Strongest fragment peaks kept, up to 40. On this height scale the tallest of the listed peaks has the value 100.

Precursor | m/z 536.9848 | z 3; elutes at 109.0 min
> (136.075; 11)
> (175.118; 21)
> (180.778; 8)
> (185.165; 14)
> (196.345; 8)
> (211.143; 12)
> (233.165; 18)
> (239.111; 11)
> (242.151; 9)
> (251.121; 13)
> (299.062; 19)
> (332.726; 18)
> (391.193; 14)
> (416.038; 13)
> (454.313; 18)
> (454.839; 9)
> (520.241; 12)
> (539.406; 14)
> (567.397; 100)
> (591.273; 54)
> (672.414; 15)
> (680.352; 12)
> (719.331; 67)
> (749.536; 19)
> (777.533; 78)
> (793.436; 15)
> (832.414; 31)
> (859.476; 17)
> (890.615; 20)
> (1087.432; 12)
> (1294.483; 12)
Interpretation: RIALLPLLQAETDR
Probability correct: 99%
Molecular formula: C71H125N21O21
Theoretical neutral mass: 1607.9359 Da
Precursor mass error: -2.1 ppm
Share of listed intensity explained: 68%
Backbone bonds with an ion: 8 of 13
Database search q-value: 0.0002
Taxon: Homo sapiens
Termini: one end was not made by the enzyme
Residues whose order the peaks leave open: R1-L4, A10-E11, T12-D13
Peak labels:
> (136.075; 11) [?]
> (175.118; 21) [y1]
> (180.778; 8) [?]
> (185.165; 14) [?]
> (196.345; 8) [?]
> (211.143; 12) [int LP]
> (233.165; 18) [?]
> (239.111; 11) [?]
> (242.151; 9) [int LQ]
> (251.121; 13) [?]
> (299.062; 19) [?]
> (332.726; 18) [b6++]
> (391.193; 14) [y3]
> (416.038; 13) [?]
> (454.313; 18) [b4]
> (454.839; 9) [?]
> (520.241; 12) [?]
> (539.406; 14) [a5]
> (567.397; 100) [b5]
> (591.273; 54) [y5]
> (672.414; 15) [?]
> (680.352; 12) [?]
> (719.331; 67) [y6]
> (749.536; 19) [a7]
> (777.533; 78) [b7]
> (793.436; 15) [?]
> (832.414; 31) [y7]
> (859.476; 17) [?]
> (890.615; 20) [b8]
> (1087.432; 12) [?]
> (1294.483; 12) [?]

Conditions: Source species: Homo sapiens. Recorded for this sample: material: retinal pigment epithelium, organelle-enriched fraction; clinical group: no AMD (Minnesota Grading System stage 1). The peptides come from proteins digested with trypsin. What were the spectra measured on? Orbitrap Fusion Lumos.